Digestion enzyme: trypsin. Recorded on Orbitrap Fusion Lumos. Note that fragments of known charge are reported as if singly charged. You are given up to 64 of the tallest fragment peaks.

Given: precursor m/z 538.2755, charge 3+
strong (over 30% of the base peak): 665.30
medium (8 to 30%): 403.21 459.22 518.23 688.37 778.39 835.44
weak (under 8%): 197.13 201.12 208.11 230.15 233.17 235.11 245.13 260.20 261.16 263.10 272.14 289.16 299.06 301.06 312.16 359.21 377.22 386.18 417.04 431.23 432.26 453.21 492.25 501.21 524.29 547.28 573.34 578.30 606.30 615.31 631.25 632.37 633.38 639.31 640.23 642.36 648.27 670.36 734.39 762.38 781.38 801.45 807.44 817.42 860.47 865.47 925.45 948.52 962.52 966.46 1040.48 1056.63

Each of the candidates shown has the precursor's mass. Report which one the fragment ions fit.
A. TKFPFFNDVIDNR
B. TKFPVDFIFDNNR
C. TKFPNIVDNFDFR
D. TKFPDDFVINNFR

Choose B, TKFPVDFIFDNNR. The b and y ions that match come to 3 for A, 13 for B, 2 for C and 2 for D.

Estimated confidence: 0.99
Peak identities:
- y(2), 289.16
- y(3), 403.21
- y(4), 518.23
- y(5), 665.30
- y(6), 778.39
- y(7), 925.45
- y(8), 1040.48
- b(2), 230.15
- b(3), 377.22
- b(5), 573.34
- b(6), 688.37
- b(7), 835.44
- b(8), 948.52
- y(2)-NH3, 272.14
- y(3)-NH3, 386.18
- y(4)-NH3, 501.21
- y(5)-NH3, 648.27
- b(3)-H2O, 359.21
- b(6)-H2O, 670.36
- b(7)-H2O, 817.42
- a(7), 807.44
- int(PV), 197.13
- int(FI-CO), 233.17
- int(DF-CO), 235.11
- int(FP), 245.13
- int(FI), 261.16
- int(DF), 263.10
- int(PVD), 312.16
- int(FPVD), 459.22